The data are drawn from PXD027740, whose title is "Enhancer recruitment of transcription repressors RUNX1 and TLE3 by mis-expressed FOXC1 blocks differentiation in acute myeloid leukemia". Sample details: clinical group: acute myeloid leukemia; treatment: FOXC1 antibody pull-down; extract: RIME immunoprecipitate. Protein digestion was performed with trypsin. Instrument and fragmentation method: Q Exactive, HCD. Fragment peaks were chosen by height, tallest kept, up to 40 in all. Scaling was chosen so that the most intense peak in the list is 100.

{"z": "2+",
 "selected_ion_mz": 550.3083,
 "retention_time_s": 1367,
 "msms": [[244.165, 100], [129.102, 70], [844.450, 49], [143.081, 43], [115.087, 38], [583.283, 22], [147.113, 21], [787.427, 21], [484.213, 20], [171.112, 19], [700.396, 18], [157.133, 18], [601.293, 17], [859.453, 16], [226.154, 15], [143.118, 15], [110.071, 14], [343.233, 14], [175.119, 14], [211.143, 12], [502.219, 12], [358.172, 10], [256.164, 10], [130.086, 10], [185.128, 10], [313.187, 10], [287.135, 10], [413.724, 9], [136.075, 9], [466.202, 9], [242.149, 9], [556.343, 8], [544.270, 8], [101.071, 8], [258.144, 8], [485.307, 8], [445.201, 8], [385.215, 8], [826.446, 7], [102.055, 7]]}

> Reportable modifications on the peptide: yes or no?
No reportable modification.

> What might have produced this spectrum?
AALGSGSAAAVPK (confidence 99%)

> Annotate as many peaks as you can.
244.17: y(2), 129.10: y(1)-18, 844.45: y(10), 143.08: b(2), 115.09: a(2), 147.11: y(1), 787.43: y(9), 171.11: internal-LG, 700.40: y(8), 157.13: internal-AL-28, 226.15: y(2)-18, 143.12: internal-LG-28, 343.23: y(3), 256.16: b(3), 130.09: y(1)-17, 185.13: internal-AL, 313.19: b(4), 287.14: internal-GSAA, 413.72: y(10)-18^2+, 242.15: internal-ALG, 556.34: y(6), 544.27: b(7), 258.14: internal-LGS, 485.31: y(5), 385.22: y(9)-18^2+, 826.45: y(10)-18

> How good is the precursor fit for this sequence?
From the calculated m/z, 550.3089, an error of -1.2 ppm follows.

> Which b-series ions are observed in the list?
b2, b3, b4 and b7.

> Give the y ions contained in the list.
y1, y2, y3, y5, y6, y8, y9 and y10.

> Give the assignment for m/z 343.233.
The signal at m/z 343.233 is annotated y(3): the last 3 residues (VPK), charge 1+.